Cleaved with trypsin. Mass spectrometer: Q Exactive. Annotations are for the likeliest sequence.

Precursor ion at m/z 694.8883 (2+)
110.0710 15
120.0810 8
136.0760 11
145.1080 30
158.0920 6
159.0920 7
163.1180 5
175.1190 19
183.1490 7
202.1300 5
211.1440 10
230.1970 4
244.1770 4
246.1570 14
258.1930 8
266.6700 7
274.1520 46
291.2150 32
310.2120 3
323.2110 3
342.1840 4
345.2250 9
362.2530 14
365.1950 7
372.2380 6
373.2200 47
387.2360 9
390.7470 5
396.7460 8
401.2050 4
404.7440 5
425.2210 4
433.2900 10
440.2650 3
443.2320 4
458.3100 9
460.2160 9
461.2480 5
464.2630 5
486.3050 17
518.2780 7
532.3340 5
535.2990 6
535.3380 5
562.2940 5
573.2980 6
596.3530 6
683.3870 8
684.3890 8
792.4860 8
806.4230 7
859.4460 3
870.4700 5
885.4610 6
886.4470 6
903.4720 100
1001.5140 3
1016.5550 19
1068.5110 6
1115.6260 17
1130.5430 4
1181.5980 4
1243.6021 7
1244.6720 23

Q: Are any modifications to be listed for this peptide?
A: Yes, this peptide carries an iTRAQ 4-plex tag on the N-terminus.

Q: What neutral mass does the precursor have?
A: 1387.762 Da, calculated as (m/z − 1.00728) × 2.

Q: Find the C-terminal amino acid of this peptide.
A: Residue: arginine (R).

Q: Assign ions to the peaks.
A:
whole tag: 145.1080
y1-NH3: 158.0920
y1: 175.1190
int LP-CO: 183.1490
int LP: 211.1440
a1: 246.1570
b1: 274.1520
int VLP: 310.2120
int PLM: 342.1840
a2: 345.2250
b2: 373.2200
y5-H2O: 443.2320
a3: 458.3100
y5: 461.2480
b3: 486.3050
y6: 562.2940
y8: 806.4230
y9-H2O: 885.4610
y9-NH3: 886.4470
y9: 903.4720
y10: 1016.5550
y11: 1115.6260

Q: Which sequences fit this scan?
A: [iTRAQ4plex]-EVLPLMTAAGSR - 0.99

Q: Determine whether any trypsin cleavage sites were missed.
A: None were missed.

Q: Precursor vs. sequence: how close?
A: Taking 694.8880 as the calculated m/z, the error equals +0.4 ppm.

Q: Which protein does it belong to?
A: NLR family member X1 (Nlrx1, Q3TL44), residues 225 to 236.

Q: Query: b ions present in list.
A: b1, b2 and b3.